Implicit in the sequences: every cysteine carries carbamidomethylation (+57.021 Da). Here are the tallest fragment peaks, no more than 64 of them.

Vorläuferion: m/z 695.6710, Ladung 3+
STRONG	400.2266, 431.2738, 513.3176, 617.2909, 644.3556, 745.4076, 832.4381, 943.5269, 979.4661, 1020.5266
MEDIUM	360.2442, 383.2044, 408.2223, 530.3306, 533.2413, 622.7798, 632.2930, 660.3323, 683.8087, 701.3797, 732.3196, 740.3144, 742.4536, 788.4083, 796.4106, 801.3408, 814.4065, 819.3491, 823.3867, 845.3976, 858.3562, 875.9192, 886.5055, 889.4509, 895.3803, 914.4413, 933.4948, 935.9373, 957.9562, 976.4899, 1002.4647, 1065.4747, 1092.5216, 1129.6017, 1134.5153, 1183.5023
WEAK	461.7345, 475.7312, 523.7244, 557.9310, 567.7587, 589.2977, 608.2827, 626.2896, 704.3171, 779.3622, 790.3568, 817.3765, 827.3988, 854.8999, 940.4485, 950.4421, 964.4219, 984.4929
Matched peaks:
mz,ion
400.2266,y3
513.3176,y4
644.3556,y5
745.4076,y6
832.4381,y7
933.4948,y8
1020.5266,y9
957.9562,y17 2+
740.3144,b7
950.4421,b9
1065.4747,b10
383.2044,y3-NH3
819.3491,b8-H2O
1134.5153,b11-H2O
617.2909,internal PAVD(+23.96)PL
Putative peptide: GIYPAVDPLDSTSTMLQPR with an aluminium ion in place of three protons (+23.958 Da); the site is not settled (fairly high, 90%)
Protein match: ATP synthase subunit beta, chloroplastic (atpB, P19366)
Residues: 360-378
Observed mass: 2083.991 Da

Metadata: Sample: Arabidopsis thaliana. Recorded for this sample: strain: Col-0; time: 2.5 weeks growth; medium: soil, 16 hour photoperiod. The peptides come from proteins digested with trypsin. Source instrument: Q Exactive.